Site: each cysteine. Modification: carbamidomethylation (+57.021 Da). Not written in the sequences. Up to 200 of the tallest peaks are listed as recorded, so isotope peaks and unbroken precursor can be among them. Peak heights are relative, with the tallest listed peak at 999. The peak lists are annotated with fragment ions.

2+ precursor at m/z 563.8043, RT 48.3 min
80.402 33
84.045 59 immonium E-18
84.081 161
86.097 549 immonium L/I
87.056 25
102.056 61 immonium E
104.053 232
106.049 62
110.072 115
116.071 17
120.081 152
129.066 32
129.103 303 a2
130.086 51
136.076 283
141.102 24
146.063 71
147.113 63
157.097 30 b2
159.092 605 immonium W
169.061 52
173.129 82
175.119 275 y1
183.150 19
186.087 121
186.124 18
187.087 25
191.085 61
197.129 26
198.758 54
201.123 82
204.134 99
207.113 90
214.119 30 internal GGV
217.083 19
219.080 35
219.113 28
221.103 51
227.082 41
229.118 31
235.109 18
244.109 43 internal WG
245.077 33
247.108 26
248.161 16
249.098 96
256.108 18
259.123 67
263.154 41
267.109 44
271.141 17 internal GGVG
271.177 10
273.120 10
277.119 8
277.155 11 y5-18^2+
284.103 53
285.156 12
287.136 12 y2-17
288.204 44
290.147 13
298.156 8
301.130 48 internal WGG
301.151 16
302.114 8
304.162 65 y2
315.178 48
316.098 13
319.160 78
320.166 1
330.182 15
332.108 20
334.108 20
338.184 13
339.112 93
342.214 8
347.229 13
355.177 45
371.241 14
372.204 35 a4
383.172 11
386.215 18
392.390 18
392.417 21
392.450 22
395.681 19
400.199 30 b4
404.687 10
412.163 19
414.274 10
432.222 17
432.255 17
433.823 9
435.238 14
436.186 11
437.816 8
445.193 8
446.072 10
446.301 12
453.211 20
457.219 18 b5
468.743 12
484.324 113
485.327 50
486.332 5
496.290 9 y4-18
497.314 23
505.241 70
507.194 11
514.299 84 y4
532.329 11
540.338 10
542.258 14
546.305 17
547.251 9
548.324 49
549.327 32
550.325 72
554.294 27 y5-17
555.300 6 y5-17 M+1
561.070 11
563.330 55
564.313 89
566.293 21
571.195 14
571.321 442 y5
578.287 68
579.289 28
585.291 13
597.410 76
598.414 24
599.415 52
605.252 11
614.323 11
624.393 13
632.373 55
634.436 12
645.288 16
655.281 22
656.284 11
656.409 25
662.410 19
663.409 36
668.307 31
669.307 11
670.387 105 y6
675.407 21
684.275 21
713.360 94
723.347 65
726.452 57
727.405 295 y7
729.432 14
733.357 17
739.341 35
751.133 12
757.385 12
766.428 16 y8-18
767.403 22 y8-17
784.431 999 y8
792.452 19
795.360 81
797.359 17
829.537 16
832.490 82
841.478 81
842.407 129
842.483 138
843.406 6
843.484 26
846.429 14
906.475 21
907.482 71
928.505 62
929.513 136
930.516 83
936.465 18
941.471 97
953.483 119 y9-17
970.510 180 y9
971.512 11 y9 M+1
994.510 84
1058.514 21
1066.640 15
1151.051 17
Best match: GVWGGVGPIER 99%
PTMs: none
Error: +0.8 ppm
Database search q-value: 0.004
Source protein: (R)-2-hydroxyglutaryl-CoA dehydratase subunit beta (hgdB, A0A0B7GRP3)
Location: 54-64
Observed mass: 1125.594 Da
Peptide ends: one end was not made by the enzyme
Stretches of unproven order: G1-V2, P8-I9

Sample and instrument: The sample: organism: Treponema phagedenis; material: cell pellet. Protease for the digest: trypsin. Instrument: Q Exactive.